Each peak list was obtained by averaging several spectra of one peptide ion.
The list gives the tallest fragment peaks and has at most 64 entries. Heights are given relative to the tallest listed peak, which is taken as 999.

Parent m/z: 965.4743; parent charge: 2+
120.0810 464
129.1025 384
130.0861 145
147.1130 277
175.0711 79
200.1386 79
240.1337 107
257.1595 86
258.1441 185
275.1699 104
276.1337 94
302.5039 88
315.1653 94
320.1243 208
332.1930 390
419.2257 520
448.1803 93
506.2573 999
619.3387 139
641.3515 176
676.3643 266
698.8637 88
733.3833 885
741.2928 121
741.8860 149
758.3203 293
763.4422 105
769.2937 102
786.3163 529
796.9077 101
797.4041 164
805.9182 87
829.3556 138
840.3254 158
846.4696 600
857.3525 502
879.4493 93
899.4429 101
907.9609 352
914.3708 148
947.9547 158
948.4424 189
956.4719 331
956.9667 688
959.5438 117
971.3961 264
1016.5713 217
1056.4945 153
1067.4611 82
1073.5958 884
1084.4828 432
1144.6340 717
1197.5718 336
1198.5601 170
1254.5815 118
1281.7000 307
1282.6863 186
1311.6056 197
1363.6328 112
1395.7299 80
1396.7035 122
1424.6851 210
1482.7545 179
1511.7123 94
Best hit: DGFQSNHAGGILGGISSGQK
Confidence: 0.99
Lower-ranked matches: none close
Modified residues: none
Molecular formula: C81H128N26O29
Theoretical neutral mass: 1928.9341 Da
Matched intensity: 93%
Bonds covered: 19 of 19
Order taken from the database: none
Assignments:
mz,ion
147.1130,y1
275.1699,y2
332.1930,y3
419.2257,y4
506.2573,y5
619.3387,y6
676.3643,y7
733.3833,y8
846.4696,y9
959.5438,y10
1016.5713,y11
1073.5958,y12
1144.6340,y13
1281.7000,y14
641.3515,y14++
1395.7299,y15
1482.7545,y16
741.8860,y16++
805.9182,y17++
879.4493,y18++
907.9609,y19++
320.1243,b3
448.1803,b4
786.3163,b7
857.3525,b8
914.3708,b9
971.3961,b10
1084.4828,b11
1197.5718,b12
1254.5815,b13
1311.6056,b14
1424.6851,b15
1511.7123,b16
129.1025,y1-H2O
130.0861,y1-NH3
257.1595,y2-H2O
258.1441,y2-NH3
315.1653,y3-NH3
796.9077,y17-H2O++
797.4041,y17-NH3++
899.4429,y19-NH3++
769.2937,b7-NH3
840.3254,b8-NH3
1067.4611,b11-NH3
758.3203,a7
829.3556,a8
1056.4945,a11
1396.7035,a15
956.4719,p-H2O++
956.9667,p-NH3++
175.0711,int. SS
276.1337,int. FQ
120.0810,imm(F)
1198.5601,b12 isotope
1282.6863,y14 isotope

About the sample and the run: This one is from Escherichia coli. Ions fragmented via HCD.